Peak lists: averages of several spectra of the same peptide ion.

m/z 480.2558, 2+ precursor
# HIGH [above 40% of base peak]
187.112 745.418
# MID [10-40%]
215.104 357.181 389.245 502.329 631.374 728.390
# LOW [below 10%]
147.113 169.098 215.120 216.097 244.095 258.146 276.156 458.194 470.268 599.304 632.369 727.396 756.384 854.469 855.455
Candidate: DVNELLEK
Confidence in the match: secure
Chemical formula: C41H70N10O16
Explained intensity: 93%
Bonds covered: 6 of 7
Ion assignments:
- 147.113: y1
- 187.112: a2
- 215.104: b2
- 216.097: internal NE-CO
- 244.095: internal NE
- 258.146: y2-H2O
- 276.156: y2
- 357.181: internal NEL
- 389.245: y3
- 458.194: b4
- 470.268: internal NELL
- 502.329: y4
- 631.374: y5
- 632.369: y5 isotope
- 728.390: y6-NH3
- 745.418: y6

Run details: Biological source: Zea mays. Fragmentation = CID.